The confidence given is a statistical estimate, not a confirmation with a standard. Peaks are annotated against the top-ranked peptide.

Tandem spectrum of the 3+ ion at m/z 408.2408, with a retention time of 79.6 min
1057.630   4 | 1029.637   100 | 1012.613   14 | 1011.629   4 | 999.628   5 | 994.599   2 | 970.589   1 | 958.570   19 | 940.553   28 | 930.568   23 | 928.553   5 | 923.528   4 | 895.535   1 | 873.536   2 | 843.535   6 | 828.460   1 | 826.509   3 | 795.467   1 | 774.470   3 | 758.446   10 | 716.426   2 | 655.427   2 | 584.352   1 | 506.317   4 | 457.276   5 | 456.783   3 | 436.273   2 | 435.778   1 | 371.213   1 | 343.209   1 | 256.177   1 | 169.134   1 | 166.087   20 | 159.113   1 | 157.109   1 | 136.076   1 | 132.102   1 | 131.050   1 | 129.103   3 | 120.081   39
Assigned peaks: 166.087 is y1 +F | 256.177 is b2 +RV | 343.209 is b3 +S | 758.446 is b6 +KMR | 436.273 is b7^2 +L | 958.570 is b8 +S | 1057.630 is b9 +V | 120.081 is b2-NH3^2 | 371.213 is b6-NH3^2 | 940.553 is b8-H2O | 930.568 is a8 | 1029.637 is a9
Matches:
1. RVSKMRLSVF - 99%
Matched intensity: 76% | Cleavages seen: 6 of 9 | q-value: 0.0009 | Protein match: E3 ubiquitin-protein ligase RNF213 (RNF213, Q63HN8) | Protein's organism: Homo sapiens | Measured neutral mass: 1221.701 Da

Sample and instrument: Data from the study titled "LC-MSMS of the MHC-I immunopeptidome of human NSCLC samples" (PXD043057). Source species: Homo sapiens. Experimental condition: material: lung tumor tissue; clinical group: non-small cell lung carcinoma; extract: MHC class I immunoprecipitation (W6/32), eluted peptides. Enzyme: none (no digestion step). Spectra were acquired on orbitrap.